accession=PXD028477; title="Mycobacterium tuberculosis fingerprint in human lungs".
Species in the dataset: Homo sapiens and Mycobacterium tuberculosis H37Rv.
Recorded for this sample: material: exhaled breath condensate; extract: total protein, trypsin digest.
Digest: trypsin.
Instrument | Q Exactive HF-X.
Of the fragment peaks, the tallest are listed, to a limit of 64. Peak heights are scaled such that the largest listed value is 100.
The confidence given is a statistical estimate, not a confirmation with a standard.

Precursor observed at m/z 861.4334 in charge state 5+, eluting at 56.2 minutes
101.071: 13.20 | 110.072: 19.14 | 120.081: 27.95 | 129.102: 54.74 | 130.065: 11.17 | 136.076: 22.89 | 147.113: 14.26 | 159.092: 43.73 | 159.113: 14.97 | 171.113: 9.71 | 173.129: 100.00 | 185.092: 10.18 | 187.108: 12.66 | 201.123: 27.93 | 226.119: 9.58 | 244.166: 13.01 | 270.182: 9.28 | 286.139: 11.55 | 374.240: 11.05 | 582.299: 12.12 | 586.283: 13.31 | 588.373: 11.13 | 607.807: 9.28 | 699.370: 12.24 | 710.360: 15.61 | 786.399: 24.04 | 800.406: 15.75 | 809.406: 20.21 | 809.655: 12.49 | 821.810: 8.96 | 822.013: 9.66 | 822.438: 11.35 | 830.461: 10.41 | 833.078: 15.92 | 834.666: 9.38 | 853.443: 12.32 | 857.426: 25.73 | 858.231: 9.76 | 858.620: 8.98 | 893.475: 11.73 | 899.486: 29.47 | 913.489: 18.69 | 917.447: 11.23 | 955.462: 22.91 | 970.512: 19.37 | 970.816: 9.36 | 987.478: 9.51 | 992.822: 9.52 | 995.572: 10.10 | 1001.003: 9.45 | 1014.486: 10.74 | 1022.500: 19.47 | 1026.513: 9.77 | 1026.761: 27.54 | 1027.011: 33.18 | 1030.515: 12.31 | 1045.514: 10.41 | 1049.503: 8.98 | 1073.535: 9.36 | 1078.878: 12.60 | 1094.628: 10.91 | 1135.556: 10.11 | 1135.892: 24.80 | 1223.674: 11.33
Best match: TVGGKEDVIWELLNHAQEHFGKDKPDNFQLFQSPH[+57.0215]GK
Chance of being right: 35%
Competing matches: none
Observed mass: 4302.131 Da
Peak labels:
imm. Q: 101.07
imm. H: 110.07
imm. F: 120.08
y1-18: 129.10
y1: 147.11
imm. W: 159.09
a2: 173.13
y2-17: 187.11
b2: 201.12
y5: 582.30
b11^2: 607.81
y6: 710.36
b8: 786.40
y7: 857.43
b9: 899.49
y8: 970.51
y25^3: 992.82
y26^3: 1030.52
y27^3: 1073.54
y28^3: 1135.56
y28^3+i: 1135.89